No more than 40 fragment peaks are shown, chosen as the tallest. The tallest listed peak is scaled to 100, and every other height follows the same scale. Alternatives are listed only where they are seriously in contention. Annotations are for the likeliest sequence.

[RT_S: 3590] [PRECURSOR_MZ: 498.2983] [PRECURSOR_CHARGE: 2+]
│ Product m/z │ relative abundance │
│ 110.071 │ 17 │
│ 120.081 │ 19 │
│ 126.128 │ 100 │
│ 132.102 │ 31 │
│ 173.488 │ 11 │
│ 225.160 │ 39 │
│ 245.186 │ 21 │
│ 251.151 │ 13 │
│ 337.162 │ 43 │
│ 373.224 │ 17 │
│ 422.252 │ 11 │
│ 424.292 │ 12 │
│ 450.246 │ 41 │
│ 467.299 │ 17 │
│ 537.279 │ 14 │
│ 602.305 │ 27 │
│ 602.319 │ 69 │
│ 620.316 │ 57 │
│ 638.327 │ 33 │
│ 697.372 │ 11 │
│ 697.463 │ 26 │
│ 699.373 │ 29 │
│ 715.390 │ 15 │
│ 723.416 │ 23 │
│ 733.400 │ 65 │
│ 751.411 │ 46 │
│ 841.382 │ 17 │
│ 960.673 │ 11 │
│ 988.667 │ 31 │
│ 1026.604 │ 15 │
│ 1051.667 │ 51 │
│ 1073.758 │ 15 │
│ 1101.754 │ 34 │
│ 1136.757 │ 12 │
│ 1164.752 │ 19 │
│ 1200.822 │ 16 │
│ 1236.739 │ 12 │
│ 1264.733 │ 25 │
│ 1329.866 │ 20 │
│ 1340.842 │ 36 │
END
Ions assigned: {"110.071": "immonium H", "132.102": "y1", "245.186": "y2", "251.151": "b2", "620.316": "b6-H2O", "638.327": "b6", "723.416": "a7", "733.400": "b7-H2O", "751.411": "b7"}
Best hit: IHSTAQIIL [50%] / IHQGTLTIL [45%]
Different peptides fit this precursor.

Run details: Organism(s): Homo sapiens. Conditions of this sample: material: primary breast tumour tissue; clinical group: breast cancer; treatment: none (no chemotherapy before resection); extract: MHC class I-associated peptides. The experiment did not involve protease digestion of the sample. Acquisition instrument: Orbitrap Fusion.